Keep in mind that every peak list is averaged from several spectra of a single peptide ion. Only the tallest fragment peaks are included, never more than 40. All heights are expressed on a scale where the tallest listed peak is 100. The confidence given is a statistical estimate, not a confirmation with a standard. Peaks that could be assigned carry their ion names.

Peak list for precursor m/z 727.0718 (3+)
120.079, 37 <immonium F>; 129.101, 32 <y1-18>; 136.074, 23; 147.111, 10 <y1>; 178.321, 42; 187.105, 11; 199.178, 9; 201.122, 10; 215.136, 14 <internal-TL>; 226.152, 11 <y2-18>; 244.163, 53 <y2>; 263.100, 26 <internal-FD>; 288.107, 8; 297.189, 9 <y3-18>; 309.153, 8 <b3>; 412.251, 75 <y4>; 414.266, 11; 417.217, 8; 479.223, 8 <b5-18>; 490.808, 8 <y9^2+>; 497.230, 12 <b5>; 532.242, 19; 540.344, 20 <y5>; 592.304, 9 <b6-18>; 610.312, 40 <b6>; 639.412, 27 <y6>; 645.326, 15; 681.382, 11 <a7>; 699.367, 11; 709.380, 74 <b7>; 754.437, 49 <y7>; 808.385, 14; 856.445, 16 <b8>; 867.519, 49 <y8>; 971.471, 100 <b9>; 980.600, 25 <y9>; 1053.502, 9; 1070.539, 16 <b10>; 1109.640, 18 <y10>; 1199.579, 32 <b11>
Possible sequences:
* PPNSTLVFDVELLDVKPAPK [0.99]
PTMs: none; Explained intensity: 80%; Backbone bonds with an ion: 15 of 19; Source protein: FKBP-type peptidyl-prolyl cis-trans isomerase FkpA (fkpA, P45523); Species: Escherichia coli; Order not shown by the fragments: P1-N3, S4-T5, P17-A18

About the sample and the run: Sample species: Escherichia coli. Ions fragmented via HCD.